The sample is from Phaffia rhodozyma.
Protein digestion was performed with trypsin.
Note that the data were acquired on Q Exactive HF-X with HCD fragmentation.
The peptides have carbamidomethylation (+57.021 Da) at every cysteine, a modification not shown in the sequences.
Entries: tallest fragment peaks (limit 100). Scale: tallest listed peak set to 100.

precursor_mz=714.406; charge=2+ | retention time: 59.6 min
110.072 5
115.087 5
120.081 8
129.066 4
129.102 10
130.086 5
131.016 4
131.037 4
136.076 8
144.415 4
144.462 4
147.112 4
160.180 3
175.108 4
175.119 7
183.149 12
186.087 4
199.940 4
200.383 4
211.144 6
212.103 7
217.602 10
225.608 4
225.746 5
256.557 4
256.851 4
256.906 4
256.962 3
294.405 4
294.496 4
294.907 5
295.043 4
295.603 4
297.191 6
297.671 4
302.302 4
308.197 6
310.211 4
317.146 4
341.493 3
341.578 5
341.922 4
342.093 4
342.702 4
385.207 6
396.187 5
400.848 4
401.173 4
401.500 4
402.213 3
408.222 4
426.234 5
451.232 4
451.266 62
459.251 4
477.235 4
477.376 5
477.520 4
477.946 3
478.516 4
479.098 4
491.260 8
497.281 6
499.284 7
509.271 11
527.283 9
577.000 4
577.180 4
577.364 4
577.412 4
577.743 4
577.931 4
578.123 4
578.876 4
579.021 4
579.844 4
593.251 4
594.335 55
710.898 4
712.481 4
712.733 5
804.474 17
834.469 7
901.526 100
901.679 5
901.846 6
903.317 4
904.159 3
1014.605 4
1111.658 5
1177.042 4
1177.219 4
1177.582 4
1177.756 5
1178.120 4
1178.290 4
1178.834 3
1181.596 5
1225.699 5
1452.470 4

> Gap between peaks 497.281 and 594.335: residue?
Gap: 97.054 | Match: proline (P) | Residue mass: 97.053

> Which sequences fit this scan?
TTGGPLPPLPPPQR [firm, 99%]

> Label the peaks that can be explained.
{"y8": 901.526, "y8 2+": 451.266, "y5": 594.335, "y7": 804.474, "internal PL-CO": 183.149, "b6-H2O": 509.271, "b6": 527.283, "internal GGP": 212.103, "a6": 499.284, "y1": 175.119, "b9": 834.469, "y4": 497.281, "internal PLP": 308.197, "internal PL": 211.144, "y12": 1225.699, "y10": 1111.658, "b5-H2O": 396.187, "b4": 317.146, "y9": 1014.605, "a2": 175.108}

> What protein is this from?
Invasion-inducing protein TIAM1/CDC24 and related RhoGEF GTPases (A0A0F7SET9), residues 595 to 608.